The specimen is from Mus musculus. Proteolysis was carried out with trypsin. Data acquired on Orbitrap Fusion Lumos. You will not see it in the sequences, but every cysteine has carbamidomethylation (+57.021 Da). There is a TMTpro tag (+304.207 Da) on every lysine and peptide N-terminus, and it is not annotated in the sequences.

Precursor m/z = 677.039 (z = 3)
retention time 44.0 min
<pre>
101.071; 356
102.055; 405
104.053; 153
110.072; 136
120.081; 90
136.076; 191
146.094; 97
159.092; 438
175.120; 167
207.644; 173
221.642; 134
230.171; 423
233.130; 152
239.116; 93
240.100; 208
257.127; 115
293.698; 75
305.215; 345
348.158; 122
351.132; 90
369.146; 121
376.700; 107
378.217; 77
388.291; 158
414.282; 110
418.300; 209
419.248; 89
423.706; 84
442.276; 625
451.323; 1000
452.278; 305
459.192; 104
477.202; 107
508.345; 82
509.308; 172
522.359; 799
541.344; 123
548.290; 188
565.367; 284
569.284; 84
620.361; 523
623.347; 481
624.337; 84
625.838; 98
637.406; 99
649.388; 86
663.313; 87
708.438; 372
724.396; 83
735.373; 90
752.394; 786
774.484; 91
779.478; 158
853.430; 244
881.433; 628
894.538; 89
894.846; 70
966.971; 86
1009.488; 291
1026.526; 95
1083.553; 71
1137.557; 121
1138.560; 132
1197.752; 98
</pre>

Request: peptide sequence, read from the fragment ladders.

For the precursor at m/z 677.039 in charge state 3+, the neutral mass is 2028.095 Da.

The y ladder begins at 19.018 (water plus a proton) and is read from the C-terminus:
y1 451.323: +432.305 = K(+304.21)
y2 522.359: +71.036 = A
y3 708.438: +186.079 = W
y4 779.478: +71.040 = A
Remaining mass between the last y ion and MH+: 1249.62 = a stretch that the mass alone does not identify

b ladder, starting at 1.007 for a proton, read from the N-terminus:
b1 452.278: +451.271 = F with the terminal +304.21
b2 509.308: +57.030 = G
b3 623.347: +114.039 = N
b4 752.394: +129.047 = E
b5 881.433: +129.039 = E
b6 1009.488: +128.055 = Q
b7 1137.557: +128.069 = Q

Across the two ladders, b 1137.557 to the complement of y 779.478: 113.07 = L/I

FGNEEQQLAWAK is the matched peptide, and its calculated mass is 2028.093 Da. Telling L from I takes more than these masses.

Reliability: 99%
Peak assignments: 451.323 y1; 522.359 y2; 752.394 b4; 881.433 b5; 623.347 b3; 159.092 Imm-W; 102.055 Imm-E; 708.438 y3; 101.071 Imm-Q; 305.215 whole tag; 452.278 b1; 1009.488 b6; 509.308 b2; 779.478 y4; 1138.560 b7 isotope; 1137.557 b7; 257.127 int(QQ); 120.081 Imm-F; 735.373 b4-NH3; 724.396 a4